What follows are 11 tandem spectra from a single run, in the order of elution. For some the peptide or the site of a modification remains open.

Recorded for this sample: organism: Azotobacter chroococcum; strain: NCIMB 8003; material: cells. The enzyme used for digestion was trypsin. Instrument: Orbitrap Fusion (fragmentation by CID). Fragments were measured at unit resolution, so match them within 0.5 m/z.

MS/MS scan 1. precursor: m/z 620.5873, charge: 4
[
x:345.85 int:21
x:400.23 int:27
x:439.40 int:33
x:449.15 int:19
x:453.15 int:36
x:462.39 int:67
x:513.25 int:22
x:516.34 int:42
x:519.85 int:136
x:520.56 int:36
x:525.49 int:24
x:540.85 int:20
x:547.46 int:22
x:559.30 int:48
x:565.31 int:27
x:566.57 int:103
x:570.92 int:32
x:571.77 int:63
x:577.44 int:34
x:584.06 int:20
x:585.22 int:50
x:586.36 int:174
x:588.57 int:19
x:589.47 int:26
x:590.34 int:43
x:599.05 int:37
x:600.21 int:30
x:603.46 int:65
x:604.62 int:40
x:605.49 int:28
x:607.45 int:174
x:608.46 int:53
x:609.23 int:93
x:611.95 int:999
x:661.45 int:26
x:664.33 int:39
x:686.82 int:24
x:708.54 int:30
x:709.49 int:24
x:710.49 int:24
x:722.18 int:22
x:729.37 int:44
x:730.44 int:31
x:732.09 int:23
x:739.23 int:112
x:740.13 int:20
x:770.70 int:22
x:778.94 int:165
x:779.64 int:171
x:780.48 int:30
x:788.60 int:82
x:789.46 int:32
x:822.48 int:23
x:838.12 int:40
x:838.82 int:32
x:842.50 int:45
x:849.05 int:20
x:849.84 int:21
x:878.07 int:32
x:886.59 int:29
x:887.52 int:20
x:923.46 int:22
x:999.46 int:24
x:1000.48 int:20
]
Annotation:
y14^2: 778.94
y14^3: 519.85
y17^2: 886.59
b6: 607.45
b9: 822.48
b10: 923.46
y16-H2O^3: 566.57
b6 isotope: 608.46
Putative IDs:
* EAHVGLTGGTPNNLVYIDGKPAQK [0.90]
Modifications: none | Residues the ladder does not order: E1-L6, P11-K24

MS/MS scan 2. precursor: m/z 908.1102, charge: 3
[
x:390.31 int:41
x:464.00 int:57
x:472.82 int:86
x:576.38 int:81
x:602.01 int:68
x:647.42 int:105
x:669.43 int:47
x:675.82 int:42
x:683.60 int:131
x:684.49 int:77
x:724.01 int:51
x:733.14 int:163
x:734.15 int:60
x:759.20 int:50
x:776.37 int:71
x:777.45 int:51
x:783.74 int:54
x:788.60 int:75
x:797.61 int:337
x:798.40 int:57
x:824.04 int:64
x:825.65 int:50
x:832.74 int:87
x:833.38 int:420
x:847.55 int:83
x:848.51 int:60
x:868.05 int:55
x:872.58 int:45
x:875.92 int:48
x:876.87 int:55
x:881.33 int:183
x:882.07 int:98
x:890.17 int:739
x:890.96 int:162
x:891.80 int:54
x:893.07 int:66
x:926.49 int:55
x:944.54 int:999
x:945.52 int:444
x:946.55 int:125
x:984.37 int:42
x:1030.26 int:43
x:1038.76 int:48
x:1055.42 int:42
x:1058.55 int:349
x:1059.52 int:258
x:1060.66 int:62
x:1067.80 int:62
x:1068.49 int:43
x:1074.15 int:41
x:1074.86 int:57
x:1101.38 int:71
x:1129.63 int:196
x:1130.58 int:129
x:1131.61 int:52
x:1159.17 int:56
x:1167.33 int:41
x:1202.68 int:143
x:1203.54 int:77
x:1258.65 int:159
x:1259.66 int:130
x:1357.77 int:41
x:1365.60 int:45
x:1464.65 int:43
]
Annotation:
y4: 390.31
y6: 576.38
y7: 647.42
y8: 776.37
y9: 847.55
y10: 944.54
y10^2: 472.82
y11: 1058.55
y12: 1129.63
y13: 1258.65
y14: 1357.77
b9: 984.37
b10: 1055.42
b12: 1365.60
b12^2: 683.60
b13: 1464.65
b13^2: 733.14
b14^2: 797.61
b15^2: 832.74
b16^2: 890.17
b20^2: 1074.15
y10-H2O: 926.49
b16-H2O^2 or b16-NH3^2: 881.33
b23^2 or b11: 1202.68
y10 isotope: 945.52
y11 isotope: 1059.52
y12 isotope: 1130.58
y13 isotope: 1259.66
Putative IDs:
* YGENPHQSAAFYVEANPAEASVATAK [0.99]
Modifications: none | Residues the ladder does not order: Y1-A9, F11-Y12, S21-V22, A23-K26

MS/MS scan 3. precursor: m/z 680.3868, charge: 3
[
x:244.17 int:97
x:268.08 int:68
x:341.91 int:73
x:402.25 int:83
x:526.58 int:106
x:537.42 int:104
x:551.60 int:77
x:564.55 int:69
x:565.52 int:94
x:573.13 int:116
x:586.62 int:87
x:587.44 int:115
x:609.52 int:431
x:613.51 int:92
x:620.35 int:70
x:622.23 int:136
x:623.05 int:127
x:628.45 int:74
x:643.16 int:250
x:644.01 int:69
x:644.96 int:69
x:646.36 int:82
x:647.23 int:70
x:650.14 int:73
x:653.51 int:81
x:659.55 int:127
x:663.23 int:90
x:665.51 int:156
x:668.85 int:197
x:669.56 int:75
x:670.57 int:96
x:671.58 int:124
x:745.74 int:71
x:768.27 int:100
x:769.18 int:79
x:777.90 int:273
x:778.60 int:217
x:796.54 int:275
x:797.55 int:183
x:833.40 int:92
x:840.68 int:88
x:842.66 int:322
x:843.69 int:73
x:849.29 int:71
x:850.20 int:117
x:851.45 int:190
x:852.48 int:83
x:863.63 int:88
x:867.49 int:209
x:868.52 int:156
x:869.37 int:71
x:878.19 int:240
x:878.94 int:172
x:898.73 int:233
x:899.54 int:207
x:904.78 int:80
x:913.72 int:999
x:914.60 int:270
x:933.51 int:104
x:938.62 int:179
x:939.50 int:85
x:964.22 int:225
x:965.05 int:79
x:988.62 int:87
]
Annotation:
y2: 244.17
y6^2: 341.91
y7: 796.54
y8: 867.49
y9: 938.62
y10^2: 526.58
y13^2: 668.85
b9: 988.62
b10^2: 551.60
b16^2: 849.29
b17^2: 898.73
y7-H2O: 778.60
b12-H2O^2: 613.51
b13-H2O^2: 670.57
y7 isotope: 797.55
y9 isotope: 939.50
Putative IDs:
* VKTQVM(+15.99)DGLLAANPIEVPK [0.90]
Modifications: oxidation on M6 | Residues the ladder does not order: V1-M6, D7-L9, P14-E16, P18-K19

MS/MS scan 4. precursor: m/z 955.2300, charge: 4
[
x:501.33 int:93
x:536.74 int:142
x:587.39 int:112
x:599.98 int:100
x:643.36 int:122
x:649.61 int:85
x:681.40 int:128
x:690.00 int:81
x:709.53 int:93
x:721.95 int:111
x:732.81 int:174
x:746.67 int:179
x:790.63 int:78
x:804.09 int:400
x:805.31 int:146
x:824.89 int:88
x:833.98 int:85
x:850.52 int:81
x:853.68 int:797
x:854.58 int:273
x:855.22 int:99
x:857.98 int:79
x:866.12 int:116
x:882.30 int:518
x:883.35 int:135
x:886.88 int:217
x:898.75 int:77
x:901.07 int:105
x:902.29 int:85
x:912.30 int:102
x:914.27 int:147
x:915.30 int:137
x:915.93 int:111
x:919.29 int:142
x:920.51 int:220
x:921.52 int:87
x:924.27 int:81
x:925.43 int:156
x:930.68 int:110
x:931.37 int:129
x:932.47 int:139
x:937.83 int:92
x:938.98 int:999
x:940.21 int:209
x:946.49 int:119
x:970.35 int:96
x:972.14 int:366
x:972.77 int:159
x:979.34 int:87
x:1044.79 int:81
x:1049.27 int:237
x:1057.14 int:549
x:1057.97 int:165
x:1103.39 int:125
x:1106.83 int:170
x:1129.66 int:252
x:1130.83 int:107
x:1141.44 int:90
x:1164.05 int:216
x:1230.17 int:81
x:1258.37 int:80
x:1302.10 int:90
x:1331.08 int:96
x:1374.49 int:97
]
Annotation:
y6: 587.39
y9: 912.30
y17^2: 866.12
y19^2: 972.14
y21^2: 1057.14
y22^2: 1106.83
y23^2: 1164.05
y25^2: 1258.37
b15^2: 746.67
b16^2: 804.09
b17^2: 853.68
b18^2: 882.30
b19^2: 938.98
b21^2: 1044.79
Putative IDs:
* LLATRPHGLISGSGMDVGLPDGQM(+15.99)GNSEVGHMNLGAGR [0.75]
* LLATRPHGLISGSGMDVGLPDGQMGNSEVGHM(+15.99)NLGAGR [0.10]
These differ only in where the modification sits.

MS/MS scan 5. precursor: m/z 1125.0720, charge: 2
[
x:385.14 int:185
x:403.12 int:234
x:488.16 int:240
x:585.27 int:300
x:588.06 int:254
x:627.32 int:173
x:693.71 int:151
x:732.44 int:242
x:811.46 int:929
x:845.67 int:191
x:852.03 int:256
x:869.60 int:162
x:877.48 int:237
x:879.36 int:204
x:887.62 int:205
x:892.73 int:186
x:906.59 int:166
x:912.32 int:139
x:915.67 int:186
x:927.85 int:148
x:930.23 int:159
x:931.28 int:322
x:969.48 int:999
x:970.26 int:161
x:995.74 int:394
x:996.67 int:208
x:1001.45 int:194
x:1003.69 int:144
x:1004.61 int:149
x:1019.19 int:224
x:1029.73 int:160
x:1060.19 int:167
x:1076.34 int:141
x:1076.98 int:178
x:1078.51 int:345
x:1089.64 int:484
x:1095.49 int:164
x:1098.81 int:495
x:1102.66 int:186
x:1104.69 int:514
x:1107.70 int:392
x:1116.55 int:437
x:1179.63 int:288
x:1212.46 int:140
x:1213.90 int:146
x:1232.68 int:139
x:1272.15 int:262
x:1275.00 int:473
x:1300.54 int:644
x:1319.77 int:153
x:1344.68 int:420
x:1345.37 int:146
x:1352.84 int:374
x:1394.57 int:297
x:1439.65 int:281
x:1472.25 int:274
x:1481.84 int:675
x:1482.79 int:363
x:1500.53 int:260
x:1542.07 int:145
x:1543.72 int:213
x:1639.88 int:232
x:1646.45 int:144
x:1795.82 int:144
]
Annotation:
y5: 488.16
y8: 811.46
y10: 969.48
y11: 1116.55
y13: 1344.68
y14: 1481.84
y16^2: 879.36
b3-H2O: 403.12
b8-H2O: 1001.45
a7: 877.48
y14 isotope: 1482.79
Putative IDs:
* EYQALYHNNFGTPLLGQGAR [0.99]
Modifications: none | Residues the ladder does not order: E1-A4, L5-Y6, G11-T12, P13-L15, G16-R20

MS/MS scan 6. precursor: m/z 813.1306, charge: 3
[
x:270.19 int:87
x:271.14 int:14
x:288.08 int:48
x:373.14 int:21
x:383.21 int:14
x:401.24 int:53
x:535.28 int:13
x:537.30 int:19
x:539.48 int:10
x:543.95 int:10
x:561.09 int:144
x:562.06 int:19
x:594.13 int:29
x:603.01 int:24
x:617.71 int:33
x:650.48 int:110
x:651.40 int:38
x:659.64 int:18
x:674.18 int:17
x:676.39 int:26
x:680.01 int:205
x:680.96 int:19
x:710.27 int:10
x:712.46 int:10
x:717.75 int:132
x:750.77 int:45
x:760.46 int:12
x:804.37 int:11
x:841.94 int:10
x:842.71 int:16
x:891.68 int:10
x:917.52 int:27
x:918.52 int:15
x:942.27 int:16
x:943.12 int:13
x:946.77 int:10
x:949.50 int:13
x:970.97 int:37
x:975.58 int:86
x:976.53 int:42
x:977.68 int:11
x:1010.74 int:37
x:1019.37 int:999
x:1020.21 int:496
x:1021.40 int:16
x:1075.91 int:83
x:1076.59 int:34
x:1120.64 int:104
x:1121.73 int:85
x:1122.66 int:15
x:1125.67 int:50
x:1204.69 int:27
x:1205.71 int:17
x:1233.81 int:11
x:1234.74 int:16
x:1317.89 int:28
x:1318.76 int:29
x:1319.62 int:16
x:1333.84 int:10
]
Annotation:
y10: 1120.64
y10^2: 561.09
y11^2: 617.71
y19^2: 1019.37
y19^3: 680.01
y20^2: 1075.91
y20^3: 717.75
y21^3: 750.77
b3: 288.08
b12: 1204.69
b12^2: 603.01
b13: 1317.89
b3-H2O: 270.19
b13-H2O^2: 650.48
y10 isotope: 1121.73
b12 isotope: 1205.71
b13 isotope: 1318.76
Putative IDs:
* STVLPGTVHNVVIPALEQYSGKK [0.90]
Modifications: none | Residues the ladder does not order: S1-T2, P5-V12, P14-K23

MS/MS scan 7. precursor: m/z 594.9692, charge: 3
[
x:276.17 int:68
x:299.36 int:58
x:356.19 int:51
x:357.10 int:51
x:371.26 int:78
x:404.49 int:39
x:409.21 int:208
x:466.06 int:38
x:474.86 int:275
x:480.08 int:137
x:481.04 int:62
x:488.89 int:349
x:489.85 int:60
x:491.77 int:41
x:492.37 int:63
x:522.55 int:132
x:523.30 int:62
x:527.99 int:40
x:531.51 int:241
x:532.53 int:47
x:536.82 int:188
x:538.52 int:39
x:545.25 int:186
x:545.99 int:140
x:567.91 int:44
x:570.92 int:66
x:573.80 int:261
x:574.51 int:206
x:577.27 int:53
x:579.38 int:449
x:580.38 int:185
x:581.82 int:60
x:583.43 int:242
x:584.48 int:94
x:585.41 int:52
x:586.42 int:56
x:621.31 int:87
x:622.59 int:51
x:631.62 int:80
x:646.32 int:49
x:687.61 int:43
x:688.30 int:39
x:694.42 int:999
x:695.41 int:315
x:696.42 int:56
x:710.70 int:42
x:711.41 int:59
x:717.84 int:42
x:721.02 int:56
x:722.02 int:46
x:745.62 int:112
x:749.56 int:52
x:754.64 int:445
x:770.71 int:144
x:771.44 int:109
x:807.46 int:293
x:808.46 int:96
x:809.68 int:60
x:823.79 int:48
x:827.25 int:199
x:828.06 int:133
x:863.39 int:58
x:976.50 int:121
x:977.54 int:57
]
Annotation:
y3: 409.21
y5: 579.38
y6: 694.42
y7: 807.46
y7^2: 404.49
y10^2: 581.82
y11^2: 646.32
y13^2: 754.64
b2: 276.17
b4: 492.37
b5: 621.31
b7: 863.39
b8: 976.50
b8^2: 488.89
b9^2: 545.25
b11^2: 631.62
y13-H2O^2: 745.62
y5 isotope: 580.38
y6 isotope: 695.41
y7 isotope: 808.46
b8 isotope: 977.54
Putative IDs:
* M(+15.99)QSEEKNLIDGLFSR [0.99]
Modifications: oxidation on M1 | Residues the ladder does not order: M1-Q2, S3-E4, K6-N7, F13-R15

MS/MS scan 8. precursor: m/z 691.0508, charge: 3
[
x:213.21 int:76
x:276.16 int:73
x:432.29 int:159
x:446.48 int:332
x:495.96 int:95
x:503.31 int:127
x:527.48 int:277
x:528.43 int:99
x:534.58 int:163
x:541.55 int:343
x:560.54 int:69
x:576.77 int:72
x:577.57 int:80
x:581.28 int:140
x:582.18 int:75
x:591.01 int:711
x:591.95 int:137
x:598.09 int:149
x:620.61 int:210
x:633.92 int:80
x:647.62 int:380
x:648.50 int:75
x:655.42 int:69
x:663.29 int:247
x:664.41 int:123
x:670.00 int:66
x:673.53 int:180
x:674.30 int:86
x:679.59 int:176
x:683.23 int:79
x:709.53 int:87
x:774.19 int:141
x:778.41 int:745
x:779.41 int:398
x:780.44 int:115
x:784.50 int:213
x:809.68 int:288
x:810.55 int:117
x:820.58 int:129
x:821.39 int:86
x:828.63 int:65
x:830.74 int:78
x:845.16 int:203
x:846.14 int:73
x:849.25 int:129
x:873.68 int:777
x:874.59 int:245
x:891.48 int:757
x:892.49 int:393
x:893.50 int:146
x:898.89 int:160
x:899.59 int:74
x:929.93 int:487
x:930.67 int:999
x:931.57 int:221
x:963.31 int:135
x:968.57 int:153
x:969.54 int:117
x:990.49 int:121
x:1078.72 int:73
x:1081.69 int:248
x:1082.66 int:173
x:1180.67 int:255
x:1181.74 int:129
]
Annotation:
y2: 276.16
y4: 432.29
y5: 503.31
y6: 663.29
y7: 778.41
y8: 891.48
y8^2: 446.48
y9: 990.49
y9^2: 495.96
y13^2: 709.53
y14^2: 774.19
y15^2: 809.68
y16^2: 845.16
y17^2: 873.68
y18^2: 929.93
y18^3: 620.61
b2: 213.21
b10: 968.57
b11: 1081.69
b11^2: 541.55
b12: 1180.67
b12^2: 591.01
b13^2: 647.62
b16^2: 820.58
b17^2: 849.25
b18^2: 898.89
b19^2: 963.31
y6 isotope: 664.41
y7 isotope: 779.41
y8 isotope: 892.49
b10 isotope: 969.54
b11 isotope: 1082.66
b12 isotope: 1181.74
Putative IDs:
* VLIGAAEAKDLVLDC(+57.02)AGVEK [0.99]
Modifications: carbamidomethylation on C15 | Residues the ladder does not order: V1-L2, A8-D10

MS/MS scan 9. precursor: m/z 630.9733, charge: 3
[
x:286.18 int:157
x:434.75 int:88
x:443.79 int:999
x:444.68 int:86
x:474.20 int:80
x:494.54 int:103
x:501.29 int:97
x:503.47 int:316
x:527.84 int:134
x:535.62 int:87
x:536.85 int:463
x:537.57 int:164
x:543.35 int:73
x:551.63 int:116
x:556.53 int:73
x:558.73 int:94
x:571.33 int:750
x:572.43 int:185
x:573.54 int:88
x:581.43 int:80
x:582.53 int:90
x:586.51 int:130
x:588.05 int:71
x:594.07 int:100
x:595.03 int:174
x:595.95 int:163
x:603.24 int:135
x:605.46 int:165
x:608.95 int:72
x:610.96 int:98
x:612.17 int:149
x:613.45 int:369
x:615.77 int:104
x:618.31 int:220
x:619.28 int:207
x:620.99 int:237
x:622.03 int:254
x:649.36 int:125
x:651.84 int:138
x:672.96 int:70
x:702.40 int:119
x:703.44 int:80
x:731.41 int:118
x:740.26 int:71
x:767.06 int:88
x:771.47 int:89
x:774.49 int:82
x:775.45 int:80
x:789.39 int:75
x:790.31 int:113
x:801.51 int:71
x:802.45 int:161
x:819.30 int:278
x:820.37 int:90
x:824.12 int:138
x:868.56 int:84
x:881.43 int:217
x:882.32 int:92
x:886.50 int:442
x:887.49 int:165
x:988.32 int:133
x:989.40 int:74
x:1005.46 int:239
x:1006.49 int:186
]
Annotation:
y4: 474.20
y5: 571.33
y6: 702.40
y7: 789.39
y8: 886.50
y8^2: 443.79
y9^2: 536.85
y11^2: 622.03
b6: 649.36
b8: 819.30
b9: 1005.46
b9^2: 503.47
b8-H2O: 801.51
y2-H2O or y5^2: 286.18
y14^2 or y7-H2O: 771.47
y5 isotope: 572.43
b8 isotope: 820.37
y8 isotope: 887.49
b9 isotope: 1006.49
Putative IDs:
* AYDNGQGLWPSMPVAER [0.99]
Modifications: none | Residues the ladder does not order: A1-Q6, G7-L8, V14-R17

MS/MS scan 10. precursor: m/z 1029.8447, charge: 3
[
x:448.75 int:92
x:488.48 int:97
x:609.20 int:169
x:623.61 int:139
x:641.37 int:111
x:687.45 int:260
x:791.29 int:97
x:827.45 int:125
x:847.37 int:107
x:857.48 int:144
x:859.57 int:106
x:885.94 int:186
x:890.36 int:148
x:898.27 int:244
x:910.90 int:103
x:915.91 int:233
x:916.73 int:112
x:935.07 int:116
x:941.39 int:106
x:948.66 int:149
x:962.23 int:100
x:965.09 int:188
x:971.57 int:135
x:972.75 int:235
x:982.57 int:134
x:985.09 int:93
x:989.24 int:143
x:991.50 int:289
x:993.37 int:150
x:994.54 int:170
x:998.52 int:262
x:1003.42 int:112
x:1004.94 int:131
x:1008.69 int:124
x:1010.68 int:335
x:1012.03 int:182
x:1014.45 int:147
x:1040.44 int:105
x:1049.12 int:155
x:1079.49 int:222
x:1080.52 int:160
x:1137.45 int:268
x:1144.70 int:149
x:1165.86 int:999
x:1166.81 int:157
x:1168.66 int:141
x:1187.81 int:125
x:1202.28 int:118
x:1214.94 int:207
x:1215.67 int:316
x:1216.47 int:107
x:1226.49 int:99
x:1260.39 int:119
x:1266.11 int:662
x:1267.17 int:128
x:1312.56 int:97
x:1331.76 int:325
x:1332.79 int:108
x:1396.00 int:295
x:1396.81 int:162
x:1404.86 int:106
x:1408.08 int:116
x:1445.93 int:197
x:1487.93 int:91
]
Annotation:
y4: 488.48
y6: 687.45
y14^2: 847.37
y15^2: 898.27
y16^2: 971.57
y18^2: 1079.49
y19^2: 1137.45
y20^2: 1165.86
y22^2: 1266.11
y24^2: 1396.00
b16^2: 857.48
b6-H2O: 641.37
Putative IDs:
* TPVEMTVGDDTFTAFTWERTDKAEALR [0.90]
Modifications: none | Residues the ladder does not order: T1-V3, E4-M5, T6-V7, D10-T11, A14-T16, W17-D21, K22-A23, E24-R27

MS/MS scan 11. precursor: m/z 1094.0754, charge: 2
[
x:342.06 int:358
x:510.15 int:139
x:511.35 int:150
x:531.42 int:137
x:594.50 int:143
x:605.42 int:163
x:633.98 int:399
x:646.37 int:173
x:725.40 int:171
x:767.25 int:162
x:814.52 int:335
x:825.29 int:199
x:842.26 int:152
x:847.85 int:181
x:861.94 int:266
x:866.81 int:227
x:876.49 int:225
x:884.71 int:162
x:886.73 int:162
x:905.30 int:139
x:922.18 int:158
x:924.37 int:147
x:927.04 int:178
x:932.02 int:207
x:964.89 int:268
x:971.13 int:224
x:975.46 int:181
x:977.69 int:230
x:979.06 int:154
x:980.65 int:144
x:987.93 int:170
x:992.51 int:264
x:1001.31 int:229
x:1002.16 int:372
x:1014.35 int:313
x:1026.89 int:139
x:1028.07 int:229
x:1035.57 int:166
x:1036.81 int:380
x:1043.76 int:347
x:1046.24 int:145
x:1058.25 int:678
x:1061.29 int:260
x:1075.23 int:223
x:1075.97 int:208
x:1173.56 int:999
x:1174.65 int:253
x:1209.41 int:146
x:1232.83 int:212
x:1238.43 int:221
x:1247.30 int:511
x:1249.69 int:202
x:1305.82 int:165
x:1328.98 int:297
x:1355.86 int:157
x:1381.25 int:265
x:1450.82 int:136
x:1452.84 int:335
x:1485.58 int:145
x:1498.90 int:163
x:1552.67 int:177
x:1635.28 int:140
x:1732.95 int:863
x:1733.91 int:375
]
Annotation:
y6: 605.42
y12: 1173.56
y17: 1732.95
y17^2: 866.81
b3: 342.06
b9: 1014.35
y12 isotope: 1174.65
y17 isotope: 1733.91
Putative IDs:
* FGHLPALFMPSGPMVSGLSNK [0.90]
Modifications: none | Residues the ladder does not order: F1-H3, P5-M9, P10-V15, S16-K21